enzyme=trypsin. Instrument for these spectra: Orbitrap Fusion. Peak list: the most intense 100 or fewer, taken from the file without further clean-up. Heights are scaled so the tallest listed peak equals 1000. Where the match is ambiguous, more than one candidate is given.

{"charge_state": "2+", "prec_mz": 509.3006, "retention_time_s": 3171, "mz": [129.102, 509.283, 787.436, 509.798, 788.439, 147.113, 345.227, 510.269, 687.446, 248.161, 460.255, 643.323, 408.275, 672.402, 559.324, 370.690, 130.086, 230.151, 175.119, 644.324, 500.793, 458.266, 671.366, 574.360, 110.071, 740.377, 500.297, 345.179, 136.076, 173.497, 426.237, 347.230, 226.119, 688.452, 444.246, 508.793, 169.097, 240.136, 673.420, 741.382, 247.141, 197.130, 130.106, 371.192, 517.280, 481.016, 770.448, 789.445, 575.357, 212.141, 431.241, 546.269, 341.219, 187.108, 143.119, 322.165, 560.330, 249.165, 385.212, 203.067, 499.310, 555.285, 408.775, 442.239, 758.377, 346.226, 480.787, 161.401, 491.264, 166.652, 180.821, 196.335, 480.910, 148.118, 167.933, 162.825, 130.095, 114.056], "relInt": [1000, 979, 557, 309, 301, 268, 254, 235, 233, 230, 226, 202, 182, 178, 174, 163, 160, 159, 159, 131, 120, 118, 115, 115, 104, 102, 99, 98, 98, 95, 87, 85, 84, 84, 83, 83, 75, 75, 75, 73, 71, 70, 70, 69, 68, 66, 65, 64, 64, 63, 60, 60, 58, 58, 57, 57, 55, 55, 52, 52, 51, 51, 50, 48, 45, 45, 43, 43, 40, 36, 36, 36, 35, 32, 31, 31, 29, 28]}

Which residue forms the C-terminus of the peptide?
Lysine, symbol K.

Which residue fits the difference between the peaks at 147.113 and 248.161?
The peaks are 101.048 apart, matching threonine (T) with residue mass 101.048.

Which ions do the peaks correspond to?
y1 (147.113); y2 (248.161); y3 (347.230); y5 (574.360); y6 (687.446); y7 2+ (408.275); b2 (203.067); b4 (444.246); b6 (671.366); b7 (770.448); y1-H2O (129.102); y1-NH3 (130.086); y2-H2O (230.151); b4-H2O (426.237); parent-H2O 2+ (500.297); parent-NH3 2+ (500.793); internal LNL (341.219); y1-H2O isotope (130.106); y1 isotope (148.118); y2 isotope (249.165); y7 2+ isotope (408.775); y6 isotope (688.452)

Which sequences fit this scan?
SDKLNLVTK (99%)